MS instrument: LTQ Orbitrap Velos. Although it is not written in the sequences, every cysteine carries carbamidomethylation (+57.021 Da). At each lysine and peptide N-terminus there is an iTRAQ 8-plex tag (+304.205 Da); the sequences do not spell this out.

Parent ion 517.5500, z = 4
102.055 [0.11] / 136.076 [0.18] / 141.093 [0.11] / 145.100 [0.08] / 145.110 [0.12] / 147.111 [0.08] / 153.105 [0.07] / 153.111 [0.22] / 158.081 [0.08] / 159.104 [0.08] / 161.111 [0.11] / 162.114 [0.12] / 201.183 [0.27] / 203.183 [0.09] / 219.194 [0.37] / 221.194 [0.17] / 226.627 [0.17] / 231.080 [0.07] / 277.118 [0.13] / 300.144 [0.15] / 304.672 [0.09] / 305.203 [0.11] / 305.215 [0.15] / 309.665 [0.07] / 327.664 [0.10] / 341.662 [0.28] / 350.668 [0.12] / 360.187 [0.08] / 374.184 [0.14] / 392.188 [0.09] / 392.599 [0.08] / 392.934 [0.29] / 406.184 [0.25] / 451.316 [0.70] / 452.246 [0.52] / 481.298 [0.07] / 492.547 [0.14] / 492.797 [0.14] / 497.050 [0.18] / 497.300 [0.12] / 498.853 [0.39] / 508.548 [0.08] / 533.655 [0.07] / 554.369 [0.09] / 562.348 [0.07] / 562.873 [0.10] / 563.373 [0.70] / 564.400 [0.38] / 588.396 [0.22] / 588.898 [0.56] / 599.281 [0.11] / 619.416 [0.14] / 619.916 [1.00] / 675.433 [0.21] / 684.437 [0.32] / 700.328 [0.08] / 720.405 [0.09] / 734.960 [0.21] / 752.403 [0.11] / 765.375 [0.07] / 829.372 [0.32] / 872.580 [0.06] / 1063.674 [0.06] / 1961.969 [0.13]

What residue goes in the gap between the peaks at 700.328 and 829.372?
Observed difference: 129.044. Matching residue: glutamate (E). Residue mass: 129.043.

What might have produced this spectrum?
M(ox)M(ox)TEIEKLK (confidence 99%)

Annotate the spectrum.
  451.316 y1
  564.400 y2
  498.853 y3(2+)
  563.373 y4(2+)
  619.916 y5(2+)
  684.437 y6(2+)
  734.960 y7(2+)
  452.246 b1
  599.281 b2
  700.328 b3
  829.372 b4
  752.403 b7(2+)
  554.369 y4-18(2+)
  675.433 y6-18(2+)
  765.375 b4-64
  562.348 internal EK
  102.055 Imm-E
  305.215 intact tag